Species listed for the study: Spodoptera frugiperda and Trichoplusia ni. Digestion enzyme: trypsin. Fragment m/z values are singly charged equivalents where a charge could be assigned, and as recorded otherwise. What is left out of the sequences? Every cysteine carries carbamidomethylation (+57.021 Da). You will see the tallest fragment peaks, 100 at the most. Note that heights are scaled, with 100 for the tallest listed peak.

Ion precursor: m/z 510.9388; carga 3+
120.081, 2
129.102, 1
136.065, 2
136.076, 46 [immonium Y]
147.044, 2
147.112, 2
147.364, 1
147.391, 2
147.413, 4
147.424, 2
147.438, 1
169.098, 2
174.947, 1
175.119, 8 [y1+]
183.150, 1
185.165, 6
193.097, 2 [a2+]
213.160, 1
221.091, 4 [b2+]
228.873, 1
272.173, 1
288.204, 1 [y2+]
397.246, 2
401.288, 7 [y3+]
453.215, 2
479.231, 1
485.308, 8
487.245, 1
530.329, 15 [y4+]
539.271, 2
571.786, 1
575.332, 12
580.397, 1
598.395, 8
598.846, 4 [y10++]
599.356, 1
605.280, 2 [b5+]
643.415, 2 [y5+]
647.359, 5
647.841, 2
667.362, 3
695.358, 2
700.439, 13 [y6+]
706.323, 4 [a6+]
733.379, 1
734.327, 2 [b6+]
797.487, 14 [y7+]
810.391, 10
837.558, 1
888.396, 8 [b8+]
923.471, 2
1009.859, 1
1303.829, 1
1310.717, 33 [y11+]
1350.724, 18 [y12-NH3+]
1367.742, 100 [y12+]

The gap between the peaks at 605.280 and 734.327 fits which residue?
Observed 129.047, residue mass 129.043, matched to glutamate (E).

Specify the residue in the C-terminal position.
Arginine, symbol R.

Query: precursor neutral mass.
In daltons, 1529.795, from (m/z − 1.00728) × 3.

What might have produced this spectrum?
{"YGNNREPGLELLR": "99%"}

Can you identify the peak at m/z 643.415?
The signal at m/z 643.415 corresponds to y5+, namely the last 5 residues (LELLR), charge 1+.

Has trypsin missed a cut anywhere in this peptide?
Cleavage did not occur after R5; the total is 1.

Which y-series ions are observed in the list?
y1, y2, y3, y4, y5, y6, y7, y10, y11 and y12.